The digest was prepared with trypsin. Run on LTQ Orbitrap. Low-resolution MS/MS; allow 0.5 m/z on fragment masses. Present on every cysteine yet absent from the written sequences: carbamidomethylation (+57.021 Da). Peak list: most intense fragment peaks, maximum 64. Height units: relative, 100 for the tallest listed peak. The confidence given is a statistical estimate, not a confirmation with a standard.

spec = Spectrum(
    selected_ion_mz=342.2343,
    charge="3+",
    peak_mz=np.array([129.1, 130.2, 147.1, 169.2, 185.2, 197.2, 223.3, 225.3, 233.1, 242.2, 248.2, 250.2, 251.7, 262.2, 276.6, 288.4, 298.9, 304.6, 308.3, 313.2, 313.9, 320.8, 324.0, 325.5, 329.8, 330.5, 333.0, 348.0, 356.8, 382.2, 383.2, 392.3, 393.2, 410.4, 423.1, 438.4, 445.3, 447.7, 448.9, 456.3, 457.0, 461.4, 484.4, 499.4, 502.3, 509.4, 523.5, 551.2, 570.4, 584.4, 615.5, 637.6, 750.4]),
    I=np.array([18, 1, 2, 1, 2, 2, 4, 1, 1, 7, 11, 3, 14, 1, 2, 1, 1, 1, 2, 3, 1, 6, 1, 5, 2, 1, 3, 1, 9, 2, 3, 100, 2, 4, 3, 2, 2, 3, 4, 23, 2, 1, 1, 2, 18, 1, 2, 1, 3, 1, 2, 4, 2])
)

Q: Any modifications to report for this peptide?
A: None to report.

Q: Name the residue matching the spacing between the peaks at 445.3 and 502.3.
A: The spacing comes out at 57.0. That corresponds to glycine (G), residue mass 57.0.

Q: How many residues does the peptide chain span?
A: A total of 10 residues.

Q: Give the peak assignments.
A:
* 147.1 = y1
* 445.3 = y4
* 223.3 = y4(2+)
* 502.3 = y5
* 251.7 = y5(2+)
* 615.5 = y6
* 308.3 = y6(2+)
* 356.8 = y7(2+)
* 392.3 = y8(2+)
* 456.3 = y9(2+)
* 242.2 = b2
* 313.2 = b3
* 410.4 = b4
* 750.4 = b8
* 129.1 = y1-H2O

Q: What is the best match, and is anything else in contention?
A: LKAPLGGLKK
P(correct): 0.99

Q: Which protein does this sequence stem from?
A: Uncharacterized protein (OsJ_26511, A3BQX7), residues 240 to 249; number of other genes with the same peptide: 3.

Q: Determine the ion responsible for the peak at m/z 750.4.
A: The peak at m/z 750.4 belongs to b8, i.e. the first 8 residues (LKAPLGGL), charge 1+.